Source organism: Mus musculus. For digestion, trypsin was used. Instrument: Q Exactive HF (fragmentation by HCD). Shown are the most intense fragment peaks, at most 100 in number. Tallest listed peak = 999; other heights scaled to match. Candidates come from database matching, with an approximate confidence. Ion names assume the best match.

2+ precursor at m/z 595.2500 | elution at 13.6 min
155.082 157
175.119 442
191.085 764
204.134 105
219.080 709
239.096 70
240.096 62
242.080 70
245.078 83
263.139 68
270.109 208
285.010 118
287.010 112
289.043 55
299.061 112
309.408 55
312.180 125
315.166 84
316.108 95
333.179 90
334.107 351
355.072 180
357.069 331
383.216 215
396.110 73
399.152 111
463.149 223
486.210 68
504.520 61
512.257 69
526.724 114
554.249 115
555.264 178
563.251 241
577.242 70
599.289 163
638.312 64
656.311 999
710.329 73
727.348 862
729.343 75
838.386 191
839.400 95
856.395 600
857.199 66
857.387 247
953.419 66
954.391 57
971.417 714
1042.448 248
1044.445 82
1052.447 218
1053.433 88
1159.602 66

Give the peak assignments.
175.119 [y1] | 312.180 [y2] | 383.216 [y3] | 512.257 [y4] | 599.289 [y5] | 656.311 [y6] | 727.348 [y7] | 856.395 [y8] | 971.417 [y9] | 486.210 [y9++] | 1042.448 [y10] | 219.080 [b2] | 334.107 [b3] | 463.149 [b4] | 838.386 [y8-H2O] | 954.391 [y9-NH3] | 155.082 [b2-CH4SO] | 270.109 [b3-CH4SO] | 399.152 [b4-CH4SO] | 191.085 [a2] | 563.251 [precursor-CH4SO++] | 245.078 [int(DE)]

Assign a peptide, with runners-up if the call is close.
M[Oxidation]ADEAGSEAHR 99%

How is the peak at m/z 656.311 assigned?
It is y6 at m/z 656.311: the last 6 residues (GSEAHR), charge 1+.

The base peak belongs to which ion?
m/z 656.311 is labelled y6, which refers to the last 6 residues (GSEAHR), charge 1+.